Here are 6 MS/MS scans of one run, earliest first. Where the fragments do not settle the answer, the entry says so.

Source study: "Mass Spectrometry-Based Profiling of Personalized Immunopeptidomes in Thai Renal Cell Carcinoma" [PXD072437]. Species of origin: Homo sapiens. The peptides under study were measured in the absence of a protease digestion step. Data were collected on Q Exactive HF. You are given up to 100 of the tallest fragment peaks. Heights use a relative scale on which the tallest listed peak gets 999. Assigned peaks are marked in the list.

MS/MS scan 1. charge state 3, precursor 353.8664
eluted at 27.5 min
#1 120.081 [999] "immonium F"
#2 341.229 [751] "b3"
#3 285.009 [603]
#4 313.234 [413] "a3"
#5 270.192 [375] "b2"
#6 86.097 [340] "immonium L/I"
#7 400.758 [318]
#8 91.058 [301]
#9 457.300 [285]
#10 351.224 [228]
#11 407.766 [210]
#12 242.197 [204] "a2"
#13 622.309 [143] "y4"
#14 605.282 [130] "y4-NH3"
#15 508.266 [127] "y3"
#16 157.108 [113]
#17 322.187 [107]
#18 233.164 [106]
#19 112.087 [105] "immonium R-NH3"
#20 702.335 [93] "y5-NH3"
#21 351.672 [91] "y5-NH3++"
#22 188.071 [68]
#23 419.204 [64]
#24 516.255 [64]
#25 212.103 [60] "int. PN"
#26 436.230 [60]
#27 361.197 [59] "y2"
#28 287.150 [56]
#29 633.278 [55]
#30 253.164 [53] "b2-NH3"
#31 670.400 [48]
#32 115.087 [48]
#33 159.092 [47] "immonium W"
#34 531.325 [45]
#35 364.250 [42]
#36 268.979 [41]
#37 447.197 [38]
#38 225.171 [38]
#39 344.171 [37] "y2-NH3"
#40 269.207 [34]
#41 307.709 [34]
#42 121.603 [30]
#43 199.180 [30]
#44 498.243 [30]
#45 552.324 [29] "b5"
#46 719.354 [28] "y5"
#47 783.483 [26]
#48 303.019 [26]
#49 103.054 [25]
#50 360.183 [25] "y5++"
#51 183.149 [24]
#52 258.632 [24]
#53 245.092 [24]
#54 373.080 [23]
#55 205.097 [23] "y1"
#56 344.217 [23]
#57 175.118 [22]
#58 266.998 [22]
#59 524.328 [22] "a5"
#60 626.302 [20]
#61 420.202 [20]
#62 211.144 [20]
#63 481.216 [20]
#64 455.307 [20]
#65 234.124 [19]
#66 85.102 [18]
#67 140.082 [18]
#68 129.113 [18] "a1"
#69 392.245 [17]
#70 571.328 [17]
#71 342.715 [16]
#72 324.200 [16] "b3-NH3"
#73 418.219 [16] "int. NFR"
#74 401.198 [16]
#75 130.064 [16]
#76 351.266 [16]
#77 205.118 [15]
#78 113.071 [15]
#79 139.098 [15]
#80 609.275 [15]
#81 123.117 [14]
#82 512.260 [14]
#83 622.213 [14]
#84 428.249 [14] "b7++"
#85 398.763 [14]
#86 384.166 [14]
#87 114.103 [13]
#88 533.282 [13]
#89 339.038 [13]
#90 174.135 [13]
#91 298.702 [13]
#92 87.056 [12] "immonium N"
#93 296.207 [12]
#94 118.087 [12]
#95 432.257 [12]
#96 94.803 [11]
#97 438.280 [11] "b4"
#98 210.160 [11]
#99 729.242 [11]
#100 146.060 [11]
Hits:
1. RLAPNFRW - 99%

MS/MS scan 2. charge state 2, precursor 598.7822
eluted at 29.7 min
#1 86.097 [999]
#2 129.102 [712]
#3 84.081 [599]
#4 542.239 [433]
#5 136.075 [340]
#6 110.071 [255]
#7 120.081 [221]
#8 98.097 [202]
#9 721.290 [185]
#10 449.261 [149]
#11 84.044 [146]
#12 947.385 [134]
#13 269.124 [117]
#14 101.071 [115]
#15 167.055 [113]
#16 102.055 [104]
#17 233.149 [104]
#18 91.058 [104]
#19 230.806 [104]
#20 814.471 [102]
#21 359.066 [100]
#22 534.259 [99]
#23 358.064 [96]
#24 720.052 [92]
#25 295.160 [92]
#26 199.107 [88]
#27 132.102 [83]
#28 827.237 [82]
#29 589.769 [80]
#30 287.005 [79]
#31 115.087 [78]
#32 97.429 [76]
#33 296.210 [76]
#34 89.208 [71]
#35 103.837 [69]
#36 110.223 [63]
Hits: unidentified

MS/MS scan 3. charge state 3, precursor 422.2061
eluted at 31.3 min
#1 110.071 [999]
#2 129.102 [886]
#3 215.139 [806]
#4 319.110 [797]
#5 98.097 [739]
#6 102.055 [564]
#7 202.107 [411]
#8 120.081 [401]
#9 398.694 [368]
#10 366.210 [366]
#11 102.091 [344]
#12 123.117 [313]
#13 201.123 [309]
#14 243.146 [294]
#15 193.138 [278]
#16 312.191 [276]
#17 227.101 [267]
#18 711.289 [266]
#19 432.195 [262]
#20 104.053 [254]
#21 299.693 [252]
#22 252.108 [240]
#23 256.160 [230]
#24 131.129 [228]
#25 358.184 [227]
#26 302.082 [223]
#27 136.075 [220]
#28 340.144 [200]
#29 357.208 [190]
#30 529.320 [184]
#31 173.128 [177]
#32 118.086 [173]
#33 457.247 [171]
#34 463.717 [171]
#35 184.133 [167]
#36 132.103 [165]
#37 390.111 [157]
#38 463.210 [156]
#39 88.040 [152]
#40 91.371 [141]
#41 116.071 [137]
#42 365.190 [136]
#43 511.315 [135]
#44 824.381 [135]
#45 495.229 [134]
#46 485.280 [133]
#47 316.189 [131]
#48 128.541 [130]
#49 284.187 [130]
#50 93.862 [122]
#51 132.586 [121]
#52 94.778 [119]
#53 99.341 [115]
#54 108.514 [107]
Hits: none found

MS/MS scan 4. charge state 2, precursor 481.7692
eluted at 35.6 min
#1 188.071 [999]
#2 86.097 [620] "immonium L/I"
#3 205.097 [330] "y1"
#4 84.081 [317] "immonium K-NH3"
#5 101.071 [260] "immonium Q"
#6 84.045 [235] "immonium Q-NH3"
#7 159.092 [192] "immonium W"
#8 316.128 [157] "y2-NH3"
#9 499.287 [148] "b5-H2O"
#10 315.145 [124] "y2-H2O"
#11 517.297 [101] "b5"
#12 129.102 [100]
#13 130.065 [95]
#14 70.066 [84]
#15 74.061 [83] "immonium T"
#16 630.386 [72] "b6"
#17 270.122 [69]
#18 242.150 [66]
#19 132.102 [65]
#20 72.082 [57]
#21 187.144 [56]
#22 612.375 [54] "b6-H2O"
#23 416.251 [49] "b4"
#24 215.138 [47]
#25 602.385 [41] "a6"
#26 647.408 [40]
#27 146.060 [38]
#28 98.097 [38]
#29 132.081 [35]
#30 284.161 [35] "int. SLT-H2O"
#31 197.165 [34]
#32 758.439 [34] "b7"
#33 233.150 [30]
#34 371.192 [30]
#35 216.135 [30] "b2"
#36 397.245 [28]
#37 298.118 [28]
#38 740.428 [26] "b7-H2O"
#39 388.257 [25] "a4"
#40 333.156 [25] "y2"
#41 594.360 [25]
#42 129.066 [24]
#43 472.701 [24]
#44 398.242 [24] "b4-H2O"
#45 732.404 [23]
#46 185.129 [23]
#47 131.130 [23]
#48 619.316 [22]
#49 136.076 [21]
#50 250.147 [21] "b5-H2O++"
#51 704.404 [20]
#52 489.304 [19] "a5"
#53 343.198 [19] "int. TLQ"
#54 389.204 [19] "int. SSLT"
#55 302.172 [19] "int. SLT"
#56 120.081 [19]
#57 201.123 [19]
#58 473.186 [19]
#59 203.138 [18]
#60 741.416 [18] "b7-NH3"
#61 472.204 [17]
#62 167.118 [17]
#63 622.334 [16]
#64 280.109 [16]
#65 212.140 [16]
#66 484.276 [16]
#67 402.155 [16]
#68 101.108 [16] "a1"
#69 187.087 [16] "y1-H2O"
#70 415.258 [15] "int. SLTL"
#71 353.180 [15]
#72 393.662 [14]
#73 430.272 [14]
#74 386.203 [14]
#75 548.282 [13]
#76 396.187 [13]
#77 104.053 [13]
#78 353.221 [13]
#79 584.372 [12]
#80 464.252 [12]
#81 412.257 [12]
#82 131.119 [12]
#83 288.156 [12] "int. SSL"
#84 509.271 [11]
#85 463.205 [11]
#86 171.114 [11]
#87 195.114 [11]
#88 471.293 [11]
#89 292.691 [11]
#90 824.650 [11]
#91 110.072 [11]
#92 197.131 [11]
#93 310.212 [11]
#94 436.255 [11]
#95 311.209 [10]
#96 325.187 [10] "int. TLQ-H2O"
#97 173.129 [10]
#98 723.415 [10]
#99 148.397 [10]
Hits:
1. KSSLTLQW - 90%

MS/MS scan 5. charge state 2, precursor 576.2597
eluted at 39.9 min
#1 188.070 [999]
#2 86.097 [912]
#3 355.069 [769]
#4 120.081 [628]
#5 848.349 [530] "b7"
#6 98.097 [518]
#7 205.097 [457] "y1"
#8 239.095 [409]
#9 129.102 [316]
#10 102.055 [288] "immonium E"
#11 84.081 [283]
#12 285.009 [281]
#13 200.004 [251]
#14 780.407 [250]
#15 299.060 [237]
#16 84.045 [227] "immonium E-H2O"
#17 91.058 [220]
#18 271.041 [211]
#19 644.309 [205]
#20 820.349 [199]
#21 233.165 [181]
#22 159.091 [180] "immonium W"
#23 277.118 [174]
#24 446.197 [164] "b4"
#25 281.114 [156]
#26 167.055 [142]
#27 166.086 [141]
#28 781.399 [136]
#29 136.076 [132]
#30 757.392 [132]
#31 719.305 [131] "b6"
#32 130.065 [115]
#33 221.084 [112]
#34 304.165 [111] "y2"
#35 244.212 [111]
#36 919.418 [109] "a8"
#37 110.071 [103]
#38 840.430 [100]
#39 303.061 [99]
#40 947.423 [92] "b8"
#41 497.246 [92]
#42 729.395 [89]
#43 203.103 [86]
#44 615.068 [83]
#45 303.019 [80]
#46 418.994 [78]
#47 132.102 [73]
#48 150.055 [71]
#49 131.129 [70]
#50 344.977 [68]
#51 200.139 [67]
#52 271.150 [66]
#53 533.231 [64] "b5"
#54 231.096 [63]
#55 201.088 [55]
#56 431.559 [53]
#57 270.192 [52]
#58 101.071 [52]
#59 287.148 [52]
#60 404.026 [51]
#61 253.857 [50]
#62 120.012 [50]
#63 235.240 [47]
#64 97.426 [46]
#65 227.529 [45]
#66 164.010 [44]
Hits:
1. RSSDSWEVW - 90%

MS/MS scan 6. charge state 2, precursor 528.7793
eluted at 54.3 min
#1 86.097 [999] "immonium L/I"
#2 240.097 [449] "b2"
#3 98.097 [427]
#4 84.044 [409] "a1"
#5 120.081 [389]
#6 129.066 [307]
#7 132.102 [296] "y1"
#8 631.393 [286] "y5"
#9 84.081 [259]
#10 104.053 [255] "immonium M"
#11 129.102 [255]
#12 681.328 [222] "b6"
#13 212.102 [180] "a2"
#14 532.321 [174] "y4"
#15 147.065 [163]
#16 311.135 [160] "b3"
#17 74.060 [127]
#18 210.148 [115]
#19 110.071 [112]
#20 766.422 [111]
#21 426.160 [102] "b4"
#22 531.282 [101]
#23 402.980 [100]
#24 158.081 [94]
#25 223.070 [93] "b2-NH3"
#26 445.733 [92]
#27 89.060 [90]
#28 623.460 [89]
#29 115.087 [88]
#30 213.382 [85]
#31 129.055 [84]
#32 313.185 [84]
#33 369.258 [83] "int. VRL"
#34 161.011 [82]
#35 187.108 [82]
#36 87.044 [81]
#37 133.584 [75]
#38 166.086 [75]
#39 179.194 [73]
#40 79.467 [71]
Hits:
1. [Gln->pyro-Glu]-QQADVRLML - 99%